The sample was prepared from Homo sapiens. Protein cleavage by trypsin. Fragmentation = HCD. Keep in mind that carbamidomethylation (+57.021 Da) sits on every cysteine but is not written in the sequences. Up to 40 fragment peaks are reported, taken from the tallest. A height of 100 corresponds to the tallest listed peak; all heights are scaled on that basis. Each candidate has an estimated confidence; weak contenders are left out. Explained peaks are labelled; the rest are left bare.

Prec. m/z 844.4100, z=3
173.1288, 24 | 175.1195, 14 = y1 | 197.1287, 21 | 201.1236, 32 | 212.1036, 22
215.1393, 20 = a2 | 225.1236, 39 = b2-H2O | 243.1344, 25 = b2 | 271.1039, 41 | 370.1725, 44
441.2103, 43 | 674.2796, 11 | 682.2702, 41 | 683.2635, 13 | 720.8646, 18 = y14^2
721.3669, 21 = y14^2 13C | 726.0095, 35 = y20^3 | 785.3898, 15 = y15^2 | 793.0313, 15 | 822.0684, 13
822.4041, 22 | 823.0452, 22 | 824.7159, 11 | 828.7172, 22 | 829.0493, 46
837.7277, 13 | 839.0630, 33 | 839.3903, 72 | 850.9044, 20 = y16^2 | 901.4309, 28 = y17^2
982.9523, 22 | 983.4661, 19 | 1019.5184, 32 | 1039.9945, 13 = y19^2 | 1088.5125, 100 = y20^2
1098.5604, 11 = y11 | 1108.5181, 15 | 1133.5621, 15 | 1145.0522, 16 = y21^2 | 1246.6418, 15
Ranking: {"[Acetyl]-SLLPNYTMEGERPEEGVAGGLNR": 0.90}
Modifications: acetylation on the N-terminus; Theoretical neutral mass: 2530.2122 Da; Precursor mass error: -1.6 ppm; Bond coverage: 9 of 22; Observed mass: 2530.208 Da